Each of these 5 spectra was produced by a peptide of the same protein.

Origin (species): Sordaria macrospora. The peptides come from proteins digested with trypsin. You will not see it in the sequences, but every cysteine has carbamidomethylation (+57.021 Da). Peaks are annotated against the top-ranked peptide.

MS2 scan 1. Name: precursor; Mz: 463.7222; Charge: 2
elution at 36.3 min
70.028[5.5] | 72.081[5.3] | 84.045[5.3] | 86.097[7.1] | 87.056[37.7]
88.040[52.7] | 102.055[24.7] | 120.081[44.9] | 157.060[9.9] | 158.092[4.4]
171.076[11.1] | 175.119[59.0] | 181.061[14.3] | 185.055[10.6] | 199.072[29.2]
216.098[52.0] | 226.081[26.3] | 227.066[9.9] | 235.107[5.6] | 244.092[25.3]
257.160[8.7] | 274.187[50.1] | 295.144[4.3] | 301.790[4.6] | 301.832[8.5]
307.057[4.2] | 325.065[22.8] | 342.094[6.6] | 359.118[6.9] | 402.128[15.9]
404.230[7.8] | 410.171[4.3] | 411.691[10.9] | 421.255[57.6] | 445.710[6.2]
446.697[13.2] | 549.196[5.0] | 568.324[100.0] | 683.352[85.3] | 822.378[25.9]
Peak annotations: 72.081 imm. V | 84.045 imm. E-18 | 87.056 a1 | 88.040 imm. D | 102.055 imm. E | 120.081 imm. F | 158.092 y1-17 | 175.119 y1 | 216.098 a2 | 226.081 b2-18 | 227.066 b2-17 | 244.092 b2 | 257.160 y2-17 | 274.187 y2 | 295.144 int. FF | 342.094 b3-17 | 359.118 b3 | 404.230 y3-17 | 410.171 int. DFF | 421.255 y3 | 568.324 y4 | 683.352 y5
What it could be:
  NEDFFVR, 0.99

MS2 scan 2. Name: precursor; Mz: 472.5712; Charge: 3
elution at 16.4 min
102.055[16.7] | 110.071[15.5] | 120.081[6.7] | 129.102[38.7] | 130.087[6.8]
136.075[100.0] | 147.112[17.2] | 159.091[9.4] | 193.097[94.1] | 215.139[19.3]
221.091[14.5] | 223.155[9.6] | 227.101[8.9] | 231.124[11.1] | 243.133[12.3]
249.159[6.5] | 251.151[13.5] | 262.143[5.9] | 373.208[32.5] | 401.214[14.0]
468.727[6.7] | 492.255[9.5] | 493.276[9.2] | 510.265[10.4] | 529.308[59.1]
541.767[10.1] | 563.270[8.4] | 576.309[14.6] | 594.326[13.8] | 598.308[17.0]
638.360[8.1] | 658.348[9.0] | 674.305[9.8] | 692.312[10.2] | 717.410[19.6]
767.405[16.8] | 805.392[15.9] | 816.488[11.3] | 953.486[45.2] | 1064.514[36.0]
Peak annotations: 102.055 imm. E | 110.071 imm. H | 129.102 y1-18 | 130.087 y1-17 | 136.075 imm. Y | 147.112 y1 | 159.091 imm. W | 193.097 a2 | 215.139 int. IE-28 | 221.091 b2 | 227.101 int. PE | 243.133 int. IE | 373.208 y3 | 468.727 y7-17(2+) | 492.255 y4-18 | 510.265 y4 | 541.767 y8(2+) | 598.308 y9(2+) | 638.360 y5 | 767.405 y6 | 953.486 y7 | 1064.514 y8-18
What it could be:
  GYIEWEKHPEK, 0.99
Probably mixed in: HILETYEPERK, charge 3, m/z 472.25; its peaks: 251.151 b2 | 493.276 b4 | 529.308 y4 | 594.326 b5 | 658.348 y5

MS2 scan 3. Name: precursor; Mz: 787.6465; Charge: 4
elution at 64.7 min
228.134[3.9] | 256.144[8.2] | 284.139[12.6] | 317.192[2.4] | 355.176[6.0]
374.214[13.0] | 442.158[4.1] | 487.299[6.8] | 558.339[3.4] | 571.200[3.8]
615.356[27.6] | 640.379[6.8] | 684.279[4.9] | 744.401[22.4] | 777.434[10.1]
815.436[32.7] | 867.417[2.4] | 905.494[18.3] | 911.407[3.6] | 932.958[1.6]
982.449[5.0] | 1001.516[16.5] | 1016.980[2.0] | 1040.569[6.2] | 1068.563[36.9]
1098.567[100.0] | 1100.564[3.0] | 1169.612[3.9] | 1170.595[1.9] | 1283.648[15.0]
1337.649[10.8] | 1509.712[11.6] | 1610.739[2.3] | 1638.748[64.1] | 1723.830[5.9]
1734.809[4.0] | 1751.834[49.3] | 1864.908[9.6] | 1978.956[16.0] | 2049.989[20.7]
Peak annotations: 228.134 int. IN | 256.144 int. PW-28 | 284.139 int. PW | 317.192 y3 | 355.176 int. APW | 374.214 y4 | 442.158 int. PGDGD | 487.299 y5 | 558.339 y6 | 571.200 int. PGDGDE | 615.356 y7 | 640.379 b5 | 744.401 y8 | 777.434 b6 | 815.436 y9 | 867.417 b15-18(2+) | 905.494 b7 | 932.958 b16(2+) | 1001.516 y10 | 1016.980 b18-17(2+) | 1040.569 a8 | 1068.563 b8 | 1098.567 y11 | 1169.612 y12 | 1283.648 y13 | 1337.649 b11 | 1509.712 b13 | 1638.748 b14 | 1723.830 a15 | 1734.809 b15-17 | 1751.834 b15 | 1864.908 b16 | 1978.956 b17 | 2049.989 b18
What it could be:
  RLEQIHQYPGDGDELINAPWAEGAIGAAR, 0.99

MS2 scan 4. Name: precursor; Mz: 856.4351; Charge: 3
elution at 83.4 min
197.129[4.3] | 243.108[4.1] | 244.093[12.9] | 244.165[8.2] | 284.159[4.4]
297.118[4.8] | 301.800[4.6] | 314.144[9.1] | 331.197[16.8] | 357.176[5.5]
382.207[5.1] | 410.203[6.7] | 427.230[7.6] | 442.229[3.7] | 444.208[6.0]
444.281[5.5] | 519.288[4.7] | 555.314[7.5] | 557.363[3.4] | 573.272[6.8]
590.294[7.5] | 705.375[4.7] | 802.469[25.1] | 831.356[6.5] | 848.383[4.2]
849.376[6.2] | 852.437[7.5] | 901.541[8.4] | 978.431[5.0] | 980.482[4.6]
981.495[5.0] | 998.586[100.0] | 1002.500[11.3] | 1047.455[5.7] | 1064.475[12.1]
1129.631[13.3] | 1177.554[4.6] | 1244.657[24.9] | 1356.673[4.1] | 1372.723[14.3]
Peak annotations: 197.129 int. PV | 243.108 b2 | 244.093 int. QD | 244.165 y2 | 284.159 int. PVS | 297.118 b3-17 | 314.144 b3 | 331.197 y3 | 357.176 int. IQD | 410.203 b4-17 | 427.230 b4 | 442.229 int. PVSSA | 444.208 int. SIQD | 444.281 y4 | 555.314 int. PVSSAI | 557.363 y5 | 573.272 b5-17 | 590.294 b5 | 802.469 y8 | 831.356 b8-17 | 848.383 b8 | 901.541 y9 | 978.431 b9-17 | 980.482 y19-18(2+) | 998.586 y10 | 1064.475 b10-18 | 1129.631 y11 | 1177.554 b11-18 | 1244.657 y12 | 1372.723 y13
What it could be:
  QNALYSNGFSIQDMPVSSAIISPK, 0.99

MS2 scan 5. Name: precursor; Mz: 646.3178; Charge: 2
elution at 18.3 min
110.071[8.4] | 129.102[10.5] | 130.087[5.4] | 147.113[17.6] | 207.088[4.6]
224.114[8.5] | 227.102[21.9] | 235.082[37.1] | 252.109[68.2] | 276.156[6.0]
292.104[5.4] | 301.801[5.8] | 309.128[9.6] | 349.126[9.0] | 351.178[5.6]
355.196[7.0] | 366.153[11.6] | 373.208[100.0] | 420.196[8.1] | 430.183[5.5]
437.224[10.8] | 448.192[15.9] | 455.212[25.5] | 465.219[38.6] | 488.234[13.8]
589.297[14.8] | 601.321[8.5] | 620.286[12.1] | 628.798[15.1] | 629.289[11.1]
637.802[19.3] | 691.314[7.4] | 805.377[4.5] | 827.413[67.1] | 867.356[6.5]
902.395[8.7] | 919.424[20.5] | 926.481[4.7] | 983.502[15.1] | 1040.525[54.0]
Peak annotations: 110.071 imm. H | 129.102 y1-18 | 130.087 y1-17 | 147.113 y1 | 224.114 a2 | 227.102 int. PE | 235.082 b2-17 | 252.109 b2 | 276.156 y2 | 292.104 b3-17 | 309.128 b3 | 349.126 b4-17 | 351.178 int. HGGV | 355.196 y3-18 | 366.153 b4 | 373.208 y3 | 437.224 a5 | 448.192 b5-17 | 455.212 int. PEID | 465.219 b5 | 488.234 y4 | 589.297 y11(2+) | 601.321 y5 | 637.802 p-17(2+) | 691.314 b7 | 827.413 y7 | 902.395 b9-17 | 919.424 b9 | 926.481 y8 | 983.502 y9 | 1040.525 y10
What it could be:
  NHGGVPEIDPEK, 0.99

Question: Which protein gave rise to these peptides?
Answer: Sulfite oxidase (SMACR_01132, A0A8S8ZS52).

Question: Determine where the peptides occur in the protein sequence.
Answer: GYIEWEKHPEK (29-39), NEDFFVR (128-134), NHGGVPEIDPEK (135-146), RLEQIHQYPGDGDELINAPWAEGAIGAAR (188-216), QNALYSNGFSIQDMPVSSAIISPK (334-357).

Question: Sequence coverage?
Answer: The covered part amounts to 83 of 518 residues (16%).